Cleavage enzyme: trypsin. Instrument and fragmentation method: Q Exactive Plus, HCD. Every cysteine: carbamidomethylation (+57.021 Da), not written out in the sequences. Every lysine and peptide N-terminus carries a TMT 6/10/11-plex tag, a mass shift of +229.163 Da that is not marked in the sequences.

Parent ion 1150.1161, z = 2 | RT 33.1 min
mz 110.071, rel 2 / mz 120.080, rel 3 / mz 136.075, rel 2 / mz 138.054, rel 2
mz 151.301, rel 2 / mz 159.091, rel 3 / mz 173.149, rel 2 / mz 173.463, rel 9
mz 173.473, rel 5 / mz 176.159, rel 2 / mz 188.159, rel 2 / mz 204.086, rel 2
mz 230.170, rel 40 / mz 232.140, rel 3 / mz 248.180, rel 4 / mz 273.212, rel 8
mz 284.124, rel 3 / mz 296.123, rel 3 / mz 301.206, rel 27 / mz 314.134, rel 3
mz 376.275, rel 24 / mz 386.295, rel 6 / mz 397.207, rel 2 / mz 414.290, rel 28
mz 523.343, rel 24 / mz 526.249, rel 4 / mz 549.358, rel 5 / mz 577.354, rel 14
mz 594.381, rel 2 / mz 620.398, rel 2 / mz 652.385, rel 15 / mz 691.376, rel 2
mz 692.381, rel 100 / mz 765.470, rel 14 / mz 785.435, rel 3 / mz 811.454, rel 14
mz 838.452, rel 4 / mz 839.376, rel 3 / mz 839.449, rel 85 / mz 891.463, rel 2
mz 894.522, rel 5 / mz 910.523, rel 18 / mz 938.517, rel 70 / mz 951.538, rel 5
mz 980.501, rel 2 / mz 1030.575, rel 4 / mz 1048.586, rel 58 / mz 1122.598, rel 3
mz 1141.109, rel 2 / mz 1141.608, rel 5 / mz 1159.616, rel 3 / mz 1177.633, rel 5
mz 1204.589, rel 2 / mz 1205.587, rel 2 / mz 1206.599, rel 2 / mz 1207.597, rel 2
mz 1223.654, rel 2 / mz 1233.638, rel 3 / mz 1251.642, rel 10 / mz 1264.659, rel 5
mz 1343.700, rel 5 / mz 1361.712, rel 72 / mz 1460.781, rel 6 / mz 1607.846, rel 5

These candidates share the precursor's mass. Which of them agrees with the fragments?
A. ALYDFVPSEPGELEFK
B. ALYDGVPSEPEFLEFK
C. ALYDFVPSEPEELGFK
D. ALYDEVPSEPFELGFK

The answer is A. Counting the matched b and y ions gives 19 for A, 9 for B, 17 for C and 8 for D.

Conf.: very high, 99%
Peak annotations: 692.381: b4; 839.449: b5; 1361.712: y10; 938.517: b6; 1048.586: y7; 230.170: tag ion; 414.290: b2; 301.206: b1; 523.343: y2; 376.275: y1; 910.523: a6; 652.385: y3; 577.354: b3; 765.470: y4; 811.454: a5; 1251.642: b9; 273.212: a1; 1460.781: y11; 386.295: a2; 951.538: y6; 1607.846: y12; 1141.608: parent-17(2+); 1177.633: y8; 1264.659: y9; 549.358: a3; 1343.700: y10-18; 526.249: internal-PGELE; 1030.575: y7-18; 284.124: internal-EPG; 296.123: internal-PSE-18; 1159.616: y8-18; 120.080: Imm-F; 1122.598: b8; 314.134: internal-PSE; 1233.638: b9-18; 1141.109: parent-18(2+); 397.207: internal-PGEL; 1223.654: a9; 136.075: Imm-Y